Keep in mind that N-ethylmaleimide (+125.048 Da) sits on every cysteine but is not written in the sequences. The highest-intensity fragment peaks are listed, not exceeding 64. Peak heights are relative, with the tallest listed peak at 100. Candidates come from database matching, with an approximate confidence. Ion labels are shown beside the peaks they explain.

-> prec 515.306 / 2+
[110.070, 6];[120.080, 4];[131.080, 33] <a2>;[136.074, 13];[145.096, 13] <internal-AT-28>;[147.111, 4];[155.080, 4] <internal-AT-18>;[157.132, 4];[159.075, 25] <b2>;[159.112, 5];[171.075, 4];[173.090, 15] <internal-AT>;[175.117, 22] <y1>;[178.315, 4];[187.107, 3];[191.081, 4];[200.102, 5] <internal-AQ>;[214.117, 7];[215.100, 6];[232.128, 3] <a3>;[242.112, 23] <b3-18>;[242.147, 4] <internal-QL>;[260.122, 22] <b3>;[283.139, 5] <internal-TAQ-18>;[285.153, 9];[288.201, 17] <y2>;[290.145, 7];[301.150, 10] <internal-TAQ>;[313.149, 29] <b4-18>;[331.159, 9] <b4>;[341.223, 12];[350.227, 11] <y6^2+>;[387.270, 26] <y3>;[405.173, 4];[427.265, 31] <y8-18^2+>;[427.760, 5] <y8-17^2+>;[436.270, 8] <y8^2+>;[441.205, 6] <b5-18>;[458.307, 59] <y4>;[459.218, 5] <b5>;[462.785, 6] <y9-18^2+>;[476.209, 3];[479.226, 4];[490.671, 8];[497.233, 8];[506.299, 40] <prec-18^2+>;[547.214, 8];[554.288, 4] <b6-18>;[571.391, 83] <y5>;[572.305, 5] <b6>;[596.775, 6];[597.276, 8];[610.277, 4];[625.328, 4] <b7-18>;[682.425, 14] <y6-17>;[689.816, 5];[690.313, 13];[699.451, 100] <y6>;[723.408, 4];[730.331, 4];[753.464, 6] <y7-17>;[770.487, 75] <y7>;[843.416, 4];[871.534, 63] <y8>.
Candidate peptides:
1) SATAQLAVLR (prob. 99%)
Chemical formula: C44H80N14O14 | Theoretical neutral mass: 1028.5978 Da | Matched intensity: 82% | Backbone bonds with an ion: 8 of 9 | Precursor neutral mass: 1028.597 Da | Stretches of unproven order: S1-A2

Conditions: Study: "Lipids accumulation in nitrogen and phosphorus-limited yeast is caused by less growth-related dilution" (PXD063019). The study's record names Yarrowia lipolytica and Rhodotorula toruloides. Sample details: strain: IFO0880; material: cells; method: label-free data-dependent acquisition, Orbitrap Fusion Lumos. Digestion protease: trypsin. Fragmentation used: HCD.